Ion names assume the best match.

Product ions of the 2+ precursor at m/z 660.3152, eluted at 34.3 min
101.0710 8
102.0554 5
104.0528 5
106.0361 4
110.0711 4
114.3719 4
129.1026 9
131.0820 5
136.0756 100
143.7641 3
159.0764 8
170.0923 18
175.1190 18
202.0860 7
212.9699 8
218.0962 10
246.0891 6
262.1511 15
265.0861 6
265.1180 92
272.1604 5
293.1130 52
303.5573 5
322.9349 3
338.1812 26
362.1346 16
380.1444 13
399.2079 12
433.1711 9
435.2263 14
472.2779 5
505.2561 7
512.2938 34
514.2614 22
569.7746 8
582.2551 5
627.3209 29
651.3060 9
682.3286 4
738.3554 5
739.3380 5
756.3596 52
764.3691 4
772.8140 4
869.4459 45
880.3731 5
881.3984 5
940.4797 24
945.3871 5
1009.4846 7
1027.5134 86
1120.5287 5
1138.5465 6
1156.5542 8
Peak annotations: 102.0554 -> immonium E, 110.0711 -> immonium H, 131.0820 -> internal SA-CO, 136.0756 -> immonium Y, 159.0764 -> internal SA, 175.1190 -> y1, 262.1511 -> y2, 265.1180 -> a2, 272.1604 -> internal SAL, 293.1130 -> b2, 338.1812 -> internal LHS, 362.1346 -> b3-H2O, 380.1444 -> b3, 399.2079 -> y3, 433.1711 -> b4-H2O, 435.2263 -> y7(2+), 505.2561 -> y9-H2O(2+), 512.2938 -> y4, 514.2614 -> y9(2+), 569.7746 -> y10-H2O(2+), 627.3209 -> y5, 651.3060 -> parent-H2O(2+), 738.3554 -> y6-H2O, 739.3380 -> y6-NH3, 756.3596 -> y6, 869.4459 -> y7, 940.4797 -> y8, 1027.5134 -> y9, 1138.5465 -> y10-H2O, 1156.5542 -> y10
ID: YESALEDLHSR
Match confidence: high, 99%
Mods: none
Chemical formula: C56H86N16O21
Precursor error: +0.4 ppm
Bonds covered: 10 of 10
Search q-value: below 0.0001
Taxon: Bos taurus

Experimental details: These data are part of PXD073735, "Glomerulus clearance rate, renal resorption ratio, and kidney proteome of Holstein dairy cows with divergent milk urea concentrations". Organism: Bos taurus. Proteolytic enzyme: trypsin. Measurements were performed with Q Exactive HF as the instrument.